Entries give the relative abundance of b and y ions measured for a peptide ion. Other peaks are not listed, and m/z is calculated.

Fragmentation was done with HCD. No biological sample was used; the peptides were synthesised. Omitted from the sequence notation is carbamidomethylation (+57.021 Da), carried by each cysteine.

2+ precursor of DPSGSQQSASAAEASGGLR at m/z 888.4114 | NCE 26
175.119 (0.110)[y1]  213.087 (0.070)[b2]  288.203 (0.020)[y2]  300.119 (0.160)[b3]  345.224 (0.060)[y3]  357.140 (0.090)[b4]  402.246 (0.220)[y4]  444.173 (0.260)[b5]
489.278 (0.350)[y5]  560.315 (0.440)[y6]  572.231 (0.410)[b6]  602.799 (0.010)[y13++]  666.829 (0.050)[y14++]  689.358 (0.410)[y7]  700.290 (0.610)[b7]  710.345 (0.050)[y15++]
738.856 (0.170)[y16++]  760.395 (0.590)[y8]  782.372 (0.280)[y17++]  787.322 (0.310)[b8]  830.898 (0.370)[y18++]  831.432 (0.620)[y9]  858.359 (0.430)[b9]  918.464 (0.970)[y10]
945.391 (0.200)[b10]  989.501 (0.590)[y11]  1016.428 (0.180)[b11]  1076.533 (1.000)[y12]  1087.465 (0.160)[b12]  1204.592 (0.570)[y13]  1216.508 (0.140)[b13]  1287.545 (0.100)[b14]
1332.650 (0.220)[y14]  1374.577 (0.040)[b15]  1419.682 (0.100)[y15]  1476.704 (0.130)[y16]  1563.736 (0.060)[y17]  1601.704 (0.020)[b18]

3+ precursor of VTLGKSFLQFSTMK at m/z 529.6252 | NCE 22
147.113 (0.020)[y1]  201.123 (0.250)[b2]  371.229 (0.030)[b4]  423.758 (0.020)[b8++]  466.233 (0.030)[y4]  487.787 (0.020)[b9++]  608.823 (0.030)[y10++]  613.301 (0.120)[y5]
637.334 (0.260)[y11++]  693.876 (1.000)[y12++]  733.424 (0.040)[b7]  741.360 (0.080)[y6]  744.400 (0.500)[y13++]  1088.544 (0.030)[y9]

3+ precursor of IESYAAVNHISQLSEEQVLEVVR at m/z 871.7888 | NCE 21
175.119 (0.440)[y1]  243.134 (0.600)[b2]  274.187 (0.270)[y2]  330.166 (0.160)[b3]  373.256 (0.310)[y3]  421.758 (0.060)[y7++]  486.280 (0.030)[y8++]  493.229 (0.050)[b4]
502.298 (0.710)[y4]  550.801 (0.030)[y9++]  564.266 (0.110)[b5]  593.299 (0.050)[b11++]  594.317 (0.090)[y10++]  615.382 (1.000)[y5]  635.304 (0.070)[b6]  650.859 (0.100)[y11++]
657.328 (0.310)[b12++]  713.870 (0.360)[b13++]  714.451 (0.350)[y6]  714.888 (0.150)[y12++]  734.372 (0.060)[b7]  757.386 (0.190)[b14++]  758.404 (0.110)[y13++]  814.946 (0.020)[y14++]
821.907 (0.140)[b15++]  842.509 (0.440)[y7]  848.415 (0.030)[b8]  883.476 (0.040)[y15++]  886.429 (0.320)[b16++]  940.497 (0.160)[y16++]  950.458 (0.490)[b17++]  971.552 (0.440)[y8]
985.474 (0.050)[b9]  990.031 (0.190)[y17++]  999.992 (0.620)[b18++]  1025.550 (0.320)[y18++]  1056.534 (0.230)[b19++]  1061.069 (0.270)[y19++]  1098.558 (0.120)[b10]  1100.595 (0.300)[y9]
1121.055 (0.180)[b20++]  1142.600 (0.130)[y20++]  1170.589 (0.160)[b21++]  1185.590 (0.090)[b11]  1186.116 (0.990)[y21++]  1187.627 (0.610)[y10]  1220.124 (0.130)[b22++]  1250.638 (0.090)[y22++]
1300.711 (0.070)[y11]  1313.648 (0.120)[b12]  1426.733 (0.140)[b13]  1428.769 (0.030)[y12]  1513.765 (0.040)[b14]  1515.801 (0.050)[y13]  1642.807 (0.040)[b15]

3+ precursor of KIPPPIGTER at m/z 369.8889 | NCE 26
175.119 (0.080)[y1]  218.650 (0.170)[b4++]  267.176 (0.090)[b5++]  304.162 (0.030)[y2]  336.687 (0.020)[y6++]  339.239 (0.210)[b3]  385.214 (0.060)[y7++]  405.209 (0.050)[y3]
433.740 (0.040)[y8++]  436.292 (0.610)[b4]  462.231 (1.000)[y4]  533.345 (0.080)[b5]  575.315 (0.200)[y5]  672.367 (0.100)[y6]

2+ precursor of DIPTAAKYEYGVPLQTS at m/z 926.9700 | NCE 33
106.050 (0.116)[y1]  207.098 (0.093)[y2]  229.118 (0.058)[b2]  326.171 (0.035)[b3]  335.156 (0.291)[y3]  427.219 (0.023)[b4]  448.240 (0.047)[y4]  498.256 (0.058)[b5]
545.293 (1.000)[y5]  569.293 (0.081)[b6]  644.361 (0.023)[y6]  697.388 (0.035)[b7]  860.451 (0.081)[b8]  864.446 (0.023)[y8]  989.494 (0.081)[b9]  1152.557 (0.023)[b10]
1209.579 (0.047)[b11]  1308.647 (0.116)[b12]

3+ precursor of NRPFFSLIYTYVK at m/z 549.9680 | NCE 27
147.113 (0.140)[y1]  246.181 (0.090)[y2]  393.723 (0.110)[y6++]  409.245 (0.160)[y3]  431.732 (0.190)[b7++]  510.292 (0.300)[y4]  515.273 (0.210)[b4]  662.341 (0.170)[b5]
673.356 (1.000)[y5]  749.373 (0.430)[b6]  786.440 (0.710)[y6]  862.457 (0.650)[b7]  899.524 (0.100)[y7]  975.541 (0.120)[b8]

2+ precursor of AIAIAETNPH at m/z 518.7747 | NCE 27
156.077 (0.070)[y1]  185.128 (0.900)[b2]  253.130 (0.400)[y2]  256.166 (1.000)[b3]  334.654 (0.020)[y6++]  367.172 (0.060)[y3]  369.250 (0.150)[b4]  391.196 (0.080)[y7++]
426.714 (0.080)[y8++]  440.287 (0.040)[b5]  468.220 (0.160)[y4]  483.256 (0.020)[y9++]  597.263 (0.250)[y5]  668.300 (0.950)[y6]  781.384 (0.280)[y7]  852.421 (0.540)[y8]

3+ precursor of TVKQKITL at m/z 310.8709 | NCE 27
132.102 (1.000)[y1]  201.123 (0.500)[b2]  233.150 (0.487)[y2]  346.234 (0.079)[y3]  349.732 (0.290)[b6++]  365.745 (0.724)[y6++]  400.255 (0.263)[b7++]  415.279 (0.553)[y7++]
457.277 (0.184)[b4]  474.329 (0.276)[y4]  585.372 (0.395)[b5]  602.387 (0.447)[y5]  698.456 (0.303)[b6]  730.482 (0.132)[y6]

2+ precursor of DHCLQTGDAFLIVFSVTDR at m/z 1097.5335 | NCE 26
175.119 (0.340)[y1]  253.093 (0.750)[b2]  391.194 (0.130)[y3]  413.124 (0.590)[b3]  490.262 (0.080)[y4]  526.208 (0.580)[b4]  577.294 (0.500)[y5]  654.266 (0.600)[b5]
724.362 (0.650)[y6]  755.314 (0.370)[b6]  812.336 (0.220)[b7]  823.431 (1.000)[y7]  927.362 (0.380)[b8]  936.515 (0.490)[y8]  971.491 (0.230)[y17++]  998.400 (0.420)[b9]
1040.020 (0.660)[y18++]  1049.599 (0.230)[y9]  1145.468 (0.220)[b10]  1196.667 (0.250)[y10]  1258.552 (0.320)[b11]  1267.704 (0.320)[y11]  1371.636 (0.550)[b12]  1382.731 (0.110)[y12]
1439.753 (0.440)[y13]  1470.705 (0.250)[b13]  1540.801 (0.520)[y14]  1617.773 (0.080)[b14]  1668.859 (0.130)[y15]  1781.943 (0.080)[y16]

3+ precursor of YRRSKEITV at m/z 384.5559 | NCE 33
118.086 (0.380)[y1]  219.134 (0.150)[y2]  238.640 (0.030)[b3++]  282.156 (0.030)[b4++]  320.172 (0.020)[b2]  346.204 (0.330)[b5++]  410.725 (1.000)[b6++]  461.261 (0.100)[y4]
467.267 (0.190)[b7++]  476.273 (0.080)[b3]  517.791 (0.230)[b8++]  563.305 (0.060)[b4]  691.400 (0.020)[b5]  820.442 (0.040)[b6]

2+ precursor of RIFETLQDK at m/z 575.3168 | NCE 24
147.113 (0.530)[y1]  262.140 (0.710)[y2]  270.192 (0.030)[b2]  380.721 (0.030)[b6++]  390.198 (0.220)[y3]  417.261 (0.090)[b3]  502.264 (0.050)[b8++]  503.282 (0.080)[y4]
546.303 (0.410)[b4]  604.330 (0.290)[y5]  647.351 (0.320)[b5]  733.373 (0.040)[y6]  760.435 (0.630)[b6]  880.441 (0.080)[y7]  888.494 (1.000)[b7]  993.525 (0.130)[y8]
1003.521 (0.920)[b8]

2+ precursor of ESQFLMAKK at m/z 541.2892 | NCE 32
147.113 (0.530)[y1]  217.082 (0.100)[b2]  239.146 (0.020)[y4++]  275.208 (0.360)[y2]  295.688 (0.020)[y5++]  345.140 (0.100)[b3]  346.245 (0.480)[y3]  369.223 (0.030)[y6++]
433.252 (0.070)[y7++]  476.768 (0.270)[y8++]  477.285 (0.920)[y4]  492.209 (0.080)[b4]  590.369 (1.000)[y5]  605.293 (0.040)[b5]  736.333 (0.010)[b6]  737.438 (0.840)[y6]
807.371 (0.020)[b7]  865.496 (0.190)[y7]  935.466 (0.040)[b8]  952.528 (0.080)[y8]

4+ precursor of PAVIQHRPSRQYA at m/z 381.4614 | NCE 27
169.097 (0.270)[b2]  253.118 (0.040)[y2]  268.166 (0.350)[b3]  338.846 (0.110)[y8+++]  361.185 (0.050)[y6++]  401.738 (0.040)[b7++]  419.227 (0.150)[y10+++]  424.242 (0.160)[b11+++]
439.236 (0.170)[y7++]  452.249 (0.110)[y11+++]  475.928 (0.190)[y12+++]  478.597 (0.070)[b12+++]  507.765 (1.000)[y8++]  571.794 (0.480)[y9++]  628.336 (0.720)[y10++]  646.367 (0.040)[b6]
677.871 (0.070)[y11++]  721.363 (0.140)[y6]

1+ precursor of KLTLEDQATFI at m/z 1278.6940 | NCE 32
242.186 (0.100)[b2]  279.170 (0.040)[y2]  343.234 (0.180)[b3]  456.318 (0.210)[b4]  585.361 (0.500)[b5]  700.388 (1.000)[b6]  828.446 (0.480)[b7]  899.483 (0.690)[b8]
1000.531 (0.520)[b9]  1147.599 (0.420)[b10]